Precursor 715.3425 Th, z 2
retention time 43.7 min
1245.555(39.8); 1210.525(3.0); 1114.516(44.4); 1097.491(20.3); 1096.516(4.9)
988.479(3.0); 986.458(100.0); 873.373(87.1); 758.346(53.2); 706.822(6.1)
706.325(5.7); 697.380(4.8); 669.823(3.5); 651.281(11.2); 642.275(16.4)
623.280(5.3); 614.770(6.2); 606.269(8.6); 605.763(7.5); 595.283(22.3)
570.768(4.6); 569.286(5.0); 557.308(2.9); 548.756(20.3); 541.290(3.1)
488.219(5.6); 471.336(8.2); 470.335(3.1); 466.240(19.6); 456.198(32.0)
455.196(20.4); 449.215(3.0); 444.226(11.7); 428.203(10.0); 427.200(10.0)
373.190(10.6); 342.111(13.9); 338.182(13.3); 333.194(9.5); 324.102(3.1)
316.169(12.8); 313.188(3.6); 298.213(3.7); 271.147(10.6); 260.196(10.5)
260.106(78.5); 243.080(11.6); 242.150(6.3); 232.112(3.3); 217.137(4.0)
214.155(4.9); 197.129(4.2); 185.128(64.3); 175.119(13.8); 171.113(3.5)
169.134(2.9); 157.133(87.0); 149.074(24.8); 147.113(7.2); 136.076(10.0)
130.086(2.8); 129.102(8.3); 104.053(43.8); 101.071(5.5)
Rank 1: AIMQLDYEQYR 0.99
Mods: none
Elemental formula: C63H96N16O20S
Protein match: Glycerol-3-phosphate dehydrogenase (PSYICH_LOCUS5953, A0A9P0CNW8)
Position in protein: 122-132
Species: Psylliodes chrysocephalus
What each peak is: immonium Q at 101.07 | immonium M at 104.05 | immonium Y at 136.08 | a2 at 157.13 | y1 at 175.12 | b2 at 185.13 | int QL-CO at 214.16 | int MQ-CO at 232.11 | int QL at 242.15 | int MQ at 260.11 | b3 at 316.17 | y2 at 338.18 | int IMQ at 373.19 | b4-NH3 at 427.20 | b4 at 444.23 | y3-NH3 at 449.22 | y3 at 466.24 | int MQLD at 488.22 | y8-H2O^2 at 548.76 | b5 at 557.31 | y4 at 595.28 | y9-NH3^2 at 614.77 | y9^2 at 623.28 | precursor-NH3^2 at 706.82 | y5 at 758.35 | y6 at 873.37 | y7 at 986.46 | y8-NH3 at 1097.49 | y8 at 1114.52 | y9 at 1245.56

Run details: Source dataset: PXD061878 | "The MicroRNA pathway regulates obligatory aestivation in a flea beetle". This sample is of Psylliodes chrysocephalus origin. Experimental condition: material: whole body, adult females (pool of 4). Proteins were digested with trypsin. Spectra were acquired by HCD fragmentation; the instrument was Q Exactive.